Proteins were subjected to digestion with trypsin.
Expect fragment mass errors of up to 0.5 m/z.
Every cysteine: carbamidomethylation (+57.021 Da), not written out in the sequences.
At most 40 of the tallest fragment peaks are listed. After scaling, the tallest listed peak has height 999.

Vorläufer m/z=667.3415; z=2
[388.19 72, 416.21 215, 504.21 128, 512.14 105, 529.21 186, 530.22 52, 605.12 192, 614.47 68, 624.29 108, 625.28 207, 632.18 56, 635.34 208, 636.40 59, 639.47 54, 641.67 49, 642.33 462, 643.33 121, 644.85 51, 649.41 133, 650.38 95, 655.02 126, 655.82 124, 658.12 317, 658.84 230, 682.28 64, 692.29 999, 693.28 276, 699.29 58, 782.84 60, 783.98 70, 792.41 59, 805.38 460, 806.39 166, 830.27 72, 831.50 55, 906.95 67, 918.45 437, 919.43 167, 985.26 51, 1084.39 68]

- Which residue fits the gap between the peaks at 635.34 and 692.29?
  The match is glycine (G): gap 56.95, residue mass 57.02.

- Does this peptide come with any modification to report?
  The answer is no.

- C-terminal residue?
  The residue is lysine (K).

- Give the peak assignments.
  504.21: y5, 635.34: y6 +M, 692.29: y7 +G, 805.38: y8 +L, 918.45: y9 +L, 416.21: b4, 529.21: b5 +L, 642.33: b6 +L, 699.29: b7 +G, 830.27: b8 +M, 512.14: b5-NH3, 624.29: b6-H2O, 625.28: b6-NH3, 682.28: b7-NH3, 388.19: a4, 658.12: prec-H2O²⁺, 530.22: b5 iso1, 636.40: y6 iso1, 643.33: b6 iso1, 693.28: y7 iso1, 806.39: y8 iso1, 919.43: y9 iso1

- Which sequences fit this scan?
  {"SDNVLLGMNGSVK": 0.99}

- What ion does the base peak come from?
  You are looking at y7 at m/z 692.29, which corresponds to the last 7 residues (GMNGSVK), charge 1+.